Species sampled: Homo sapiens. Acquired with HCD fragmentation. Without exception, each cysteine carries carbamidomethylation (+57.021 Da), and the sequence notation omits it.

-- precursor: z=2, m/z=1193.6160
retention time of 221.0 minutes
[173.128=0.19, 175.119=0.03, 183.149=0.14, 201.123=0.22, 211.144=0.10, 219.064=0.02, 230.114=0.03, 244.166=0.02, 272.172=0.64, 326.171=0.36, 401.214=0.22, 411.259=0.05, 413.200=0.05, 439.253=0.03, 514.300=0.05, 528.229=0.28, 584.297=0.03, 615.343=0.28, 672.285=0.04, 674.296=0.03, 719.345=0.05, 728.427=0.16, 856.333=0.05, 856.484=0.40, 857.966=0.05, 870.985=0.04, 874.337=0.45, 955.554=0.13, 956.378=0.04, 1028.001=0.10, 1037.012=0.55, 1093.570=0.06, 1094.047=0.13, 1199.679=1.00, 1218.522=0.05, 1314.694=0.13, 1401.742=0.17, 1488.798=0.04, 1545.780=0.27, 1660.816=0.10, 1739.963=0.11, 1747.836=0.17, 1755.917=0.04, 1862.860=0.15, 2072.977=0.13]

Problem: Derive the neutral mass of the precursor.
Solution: 2385.217 Da, i.e. (m/z − 1.00728) × 2.

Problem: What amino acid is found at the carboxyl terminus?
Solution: R, arginine.

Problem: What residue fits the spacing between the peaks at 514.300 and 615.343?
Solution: They sit 101.043 apart, and that matches threonine (T) (residue mass 101.048).

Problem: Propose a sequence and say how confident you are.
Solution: SLLPLDSN[Deamidated]GSSDPFVQLTLEPR (confidence 99%)

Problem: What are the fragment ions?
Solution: 173.128 = a2, 175.119 = y1, 183.149 = int(LP-CO), 201.123 = b2, 211.144 = int(LP), 272.172 = y2, 326.171 = int(PLD), 401.214 = y3, 411.259 = b4, 413.200 = int(PLDS), 439.253 = int(LPLD), 514.300 = y4, 528.229 = int(PLDSN[Deamidated]), 615.343 = y5, 728.427 = y6, 856.484 = y7, 955.554 = y8, 1028.001 = y19-H2O^2+, 1037.012 = y19^2+, 1093.570 = y20^2+, 1199.679 = y10, 1314.694 = y11, 1401.742 = y12, 1545.780 = y14, 1660.816 = y15, 1747.836 = y16, 1862.860 = y17, 2072.977 = y19